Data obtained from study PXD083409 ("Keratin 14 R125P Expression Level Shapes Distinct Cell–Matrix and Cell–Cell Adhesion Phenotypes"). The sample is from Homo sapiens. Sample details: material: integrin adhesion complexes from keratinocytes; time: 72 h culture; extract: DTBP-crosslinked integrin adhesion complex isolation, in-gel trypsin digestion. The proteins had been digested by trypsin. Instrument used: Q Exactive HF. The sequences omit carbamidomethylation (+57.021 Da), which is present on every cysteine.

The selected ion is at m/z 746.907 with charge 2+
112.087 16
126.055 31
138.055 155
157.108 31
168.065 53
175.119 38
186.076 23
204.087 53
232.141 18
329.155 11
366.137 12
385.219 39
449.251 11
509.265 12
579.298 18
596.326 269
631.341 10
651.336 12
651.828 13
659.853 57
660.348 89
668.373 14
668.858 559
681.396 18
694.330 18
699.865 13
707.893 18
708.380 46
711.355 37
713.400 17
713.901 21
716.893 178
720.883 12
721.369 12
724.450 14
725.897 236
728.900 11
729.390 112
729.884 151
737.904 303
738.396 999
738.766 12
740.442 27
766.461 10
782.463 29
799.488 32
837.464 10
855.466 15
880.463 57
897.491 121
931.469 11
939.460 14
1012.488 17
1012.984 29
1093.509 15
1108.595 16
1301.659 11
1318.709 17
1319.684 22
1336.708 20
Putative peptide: RVEQIRDHINGR, probability 99%
Modified residues: none | Molecular formula: C61H105N25O19 | Calculated monoisotopic mass: 1491.8019 Da | Cleavages seen: 6 of 11 | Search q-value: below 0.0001 | Source protein: Laminin subunit beta-3 (LAMB3, Q13751) | Precursor neutral mass: 1491.799 Da | Order taken from the database: V2-E3, Q4-R6, H8-N10
Peaks accounted for: 112.087 -> imm. R-17, 157.108 -> y1-18, 175.119 -> y1, 232.141 -> y2, 329.155 -> y3-17, 385.219 -> b3, 449.251 -> b7^2, 509.265 -> b8-17^2, 579.298 -> y5-17, 596.326 -> y5, 631.341 -> b10^2, 651.336 -> b11-17^2, 659.853 -> b11^2, 660.348 -> y11-17^2, 668.858 -> y11^2, 694.330 -> y6-17, 711.355 -> y6, 737.904 -> precursor-18^2, 738.396 -> precursor-17^2, 782.463 -> b6, 880.463 -> b7-17, 897.491 -> b7, 1108.595 -> y9, 1318.709 -> b11, 1319.684 -> y11-17, 1336.708 -> y11